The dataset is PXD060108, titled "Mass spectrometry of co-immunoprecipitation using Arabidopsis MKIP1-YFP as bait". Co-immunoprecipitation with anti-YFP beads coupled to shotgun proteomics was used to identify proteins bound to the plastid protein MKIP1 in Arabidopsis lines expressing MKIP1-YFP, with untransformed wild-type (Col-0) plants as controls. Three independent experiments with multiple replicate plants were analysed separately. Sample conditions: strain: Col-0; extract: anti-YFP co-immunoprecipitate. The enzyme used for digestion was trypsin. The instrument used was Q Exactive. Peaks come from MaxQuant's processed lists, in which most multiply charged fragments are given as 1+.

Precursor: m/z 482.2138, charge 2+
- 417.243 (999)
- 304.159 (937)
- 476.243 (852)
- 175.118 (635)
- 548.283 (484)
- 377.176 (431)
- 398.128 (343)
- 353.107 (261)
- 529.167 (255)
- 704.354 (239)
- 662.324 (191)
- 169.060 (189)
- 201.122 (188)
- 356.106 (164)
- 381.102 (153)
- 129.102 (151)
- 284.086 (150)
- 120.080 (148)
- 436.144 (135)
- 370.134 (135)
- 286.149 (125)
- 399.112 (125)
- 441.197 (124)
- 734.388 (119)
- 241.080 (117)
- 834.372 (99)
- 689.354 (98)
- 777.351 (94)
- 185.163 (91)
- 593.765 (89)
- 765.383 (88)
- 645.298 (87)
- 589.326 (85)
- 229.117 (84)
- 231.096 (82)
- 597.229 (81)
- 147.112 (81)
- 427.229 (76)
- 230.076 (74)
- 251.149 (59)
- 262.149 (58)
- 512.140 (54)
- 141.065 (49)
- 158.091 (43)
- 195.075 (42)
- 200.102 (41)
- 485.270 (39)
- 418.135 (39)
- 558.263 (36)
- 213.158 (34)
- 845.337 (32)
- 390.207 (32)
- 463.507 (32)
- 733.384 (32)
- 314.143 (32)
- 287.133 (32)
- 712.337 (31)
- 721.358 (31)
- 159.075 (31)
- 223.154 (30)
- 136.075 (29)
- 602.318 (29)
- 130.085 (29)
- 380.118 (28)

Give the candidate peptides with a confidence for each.
* EGDNMIER	99%

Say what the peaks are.
158.091 is y1-NH3 | 159.075 is a2 | 169.060 is b2-H2O | 175.118 is y1 | 230.076 is internal-DN | 284.086 is b3-H2O | 286.149 is y2-H2O | 287.133 is y2-NH3 | 304.159 is y2 | 398.128 is b4-H2O | 399.112 is b4-NH3 | 417.243 is y3 | 418.135 is internal-GDNM | 529.167 is b5-H2O | 548.283 is y4 | 645.298 is y5-NH3 | 662.324 is y5 | 777.351 is y6 | 834.372 is y7

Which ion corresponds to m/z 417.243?
Ion y3 is the peak at m/z 417.243: the last 3 residues (IER), charge 1+.

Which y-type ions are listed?
y1, y2, y3, y4, y5, y6 and y7.

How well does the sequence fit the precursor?
The computed m/z is 482.2136; the error is therefore +0.3 ppm.

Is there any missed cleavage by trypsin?
Zero.